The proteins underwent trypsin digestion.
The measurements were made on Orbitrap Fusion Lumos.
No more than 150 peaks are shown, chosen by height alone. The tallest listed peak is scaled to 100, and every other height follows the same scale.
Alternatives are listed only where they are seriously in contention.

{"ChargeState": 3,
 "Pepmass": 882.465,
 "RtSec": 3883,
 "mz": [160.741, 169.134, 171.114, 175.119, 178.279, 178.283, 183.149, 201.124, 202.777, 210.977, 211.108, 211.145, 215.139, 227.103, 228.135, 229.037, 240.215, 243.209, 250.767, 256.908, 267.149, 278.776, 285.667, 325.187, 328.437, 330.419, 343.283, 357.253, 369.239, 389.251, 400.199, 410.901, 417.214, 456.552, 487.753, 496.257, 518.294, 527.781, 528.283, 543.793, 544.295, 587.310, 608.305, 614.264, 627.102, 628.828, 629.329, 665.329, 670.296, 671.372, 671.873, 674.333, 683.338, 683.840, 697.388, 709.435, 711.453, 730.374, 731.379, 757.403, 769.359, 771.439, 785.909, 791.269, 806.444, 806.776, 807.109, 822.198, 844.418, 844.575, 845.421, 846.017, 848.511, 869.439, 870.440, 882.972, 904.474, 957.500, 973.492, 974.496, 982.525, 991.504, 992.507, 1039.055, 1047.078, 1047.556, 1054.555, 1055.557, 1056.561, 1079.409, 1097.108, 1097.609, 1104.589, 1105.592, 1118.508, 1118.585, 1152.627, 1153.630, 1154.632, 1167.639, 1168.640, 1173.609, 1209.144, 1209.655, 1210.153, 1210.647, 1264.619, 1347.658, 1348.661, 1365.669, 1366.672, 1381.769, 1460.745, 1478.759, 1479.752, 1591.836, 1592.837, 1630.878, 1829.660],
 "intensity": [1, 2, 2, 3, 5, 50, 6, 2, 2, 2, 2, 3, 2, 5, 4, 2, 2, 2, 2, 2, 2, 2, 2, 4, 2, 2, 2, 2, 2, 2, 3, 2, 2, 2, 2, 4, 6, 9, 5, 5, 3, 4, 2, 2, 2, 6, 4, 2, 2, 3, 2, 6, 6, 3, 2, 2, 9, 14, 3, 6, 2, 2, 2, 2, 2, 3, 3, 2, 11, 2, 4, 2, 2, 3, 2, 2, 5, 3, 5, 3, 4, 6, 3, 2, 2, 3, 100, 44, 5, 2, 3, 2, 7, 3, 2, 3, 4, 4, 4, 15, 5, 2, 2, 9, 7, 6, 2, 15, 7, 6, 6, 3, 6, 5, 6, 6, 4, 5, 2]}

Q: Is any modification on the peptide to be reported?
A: Yes. To be listed: carbamidomethylation on C10.

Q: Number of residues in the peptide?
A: It contains 22 residues.

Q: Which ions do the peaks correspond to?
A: y1 = 175.119, y3 = 389.251, y4 = 518.294, y6 = 730.374, y7 = 844.418, y8 = 957.500, y9 = 1054.555, y9++ = 527.781, y10 = 1167.639, y12 = 1381.769, b3 = 400.199, b6 = 757.403, b7 = 904.474, b8 = 991.504, b8++ = 496.257, b9 = 1104.589, b10 = 1264.619, b11 = 1365.669, b11++ = 683.338, b12 = 1478.759, b13 = 1591.836, b8-H2O = 973.492, b9-H2O++ = 543.793, b11-H2O = 1347.658, b11-H2O++ = 674.333, b12-H2O = 1460.745, internal IP-CO = 183.149, internal SL = 201.124, internal IP = 211.145, internal TI = 215.139, internal LN = 228.135, internal PLN = 325.187, y9++ isotope = 528.283, b9-H2O++ isotope = 544.295, b11++ isotope = 683.840, y6 isotope = 731.379, y7 isotope = 845.421, b8-H2O isotope = 974.496, b8 isotope = 992.507, y9 isotope = 1055.557, y9 2nd isotope = 1056.561, b9 isotope = 1105.592, y10 isotope = 1168.640, b11-H2O isotope = 1348.661, b11 isotope = 1366.672, b12 isotope = 1479.752, b13 isotope = 1592.837

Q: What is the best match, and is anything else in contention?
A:
1. YVHPFIFSLC(cam)TIIPLNPDETLR, probability 99%

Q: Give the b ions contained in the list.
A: b3, b6, b7, b8, b9, b10, b11, b12 and b13.

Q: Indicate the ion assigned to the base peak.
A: The ion observed at m/z 1054.555 is y9. It represents the last 9 residues (PLNPDETLR), charge 1+.

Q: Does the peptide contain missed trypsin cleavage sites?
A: It has none.